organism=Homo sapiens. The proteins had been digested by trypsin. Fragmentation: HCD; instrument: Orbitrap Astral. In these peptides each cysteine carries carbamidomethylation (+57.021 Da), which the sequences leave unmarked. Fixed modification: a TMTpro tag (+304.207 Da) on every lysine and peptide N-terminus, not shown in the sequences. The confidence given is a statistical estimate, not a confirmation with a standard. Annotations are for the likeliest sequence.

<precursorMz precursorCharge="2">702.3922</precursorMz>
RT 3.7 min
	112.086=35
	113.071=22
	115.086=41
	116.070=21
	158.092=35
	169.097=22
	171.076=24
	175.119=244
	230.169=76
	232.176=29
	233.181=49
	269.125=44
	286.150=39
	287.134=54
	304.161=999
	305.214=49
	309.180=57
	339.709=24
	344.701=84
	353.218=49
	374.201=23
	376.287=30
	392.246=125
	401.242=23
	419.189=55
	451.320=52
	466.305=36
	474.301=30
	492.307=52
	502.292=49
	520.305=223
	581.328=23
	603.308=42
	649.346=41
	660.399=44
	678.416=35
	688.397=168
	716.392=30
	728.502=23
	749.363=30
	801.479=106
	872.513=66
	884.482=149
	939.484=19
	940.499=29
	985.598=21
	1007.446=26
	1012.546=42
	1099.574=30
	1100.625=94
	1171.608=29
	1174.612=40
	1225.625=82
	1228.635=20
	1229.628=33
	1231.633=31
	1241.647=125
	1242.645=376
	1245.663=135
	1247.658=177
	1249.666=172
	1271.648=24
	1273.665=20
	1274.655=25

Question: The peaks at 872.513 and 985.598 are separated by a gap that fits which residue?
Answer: Between the peaks lies a gap of 113.085, matching leucine or isoleucine (L/I), for which the residue mass is 113.084.

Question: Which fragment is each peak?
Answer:
m/z 304.16: y2
m/z 175.12: y1
m/z 520.31: b2
m/z 688.40: b4
m/z 884.48: y8
m/z 392.25: b1
m/z 801.48: b5
m/z 1100.63: b8
m/z 872.51: b6
m/z 419.19: y3
m/z 287.13: y2-NH3
m/z 492.31: a2
m/z 502.29: b2-H2O
m/z 353.22: internal PALA
m/z 305.21: cleaved tag
m/z 660.40: a4
m/z 603.31: y5
m/z 1012.55: y9
m/z 286.15: y2-H2O
m/z 466.31: internal PALAL
m/z 112.09: R-NH3 immonium
m/z 158.09: y1-NH3
m/z 716.39: y6
m/z 581.33: internal PALALD
m/z 169.10: internal PA
m/z 985.60: b7

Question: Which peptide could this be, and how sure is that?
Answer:
1. SQPALALDER | very high, 99%

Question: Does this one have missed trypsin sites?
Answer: No missed sites.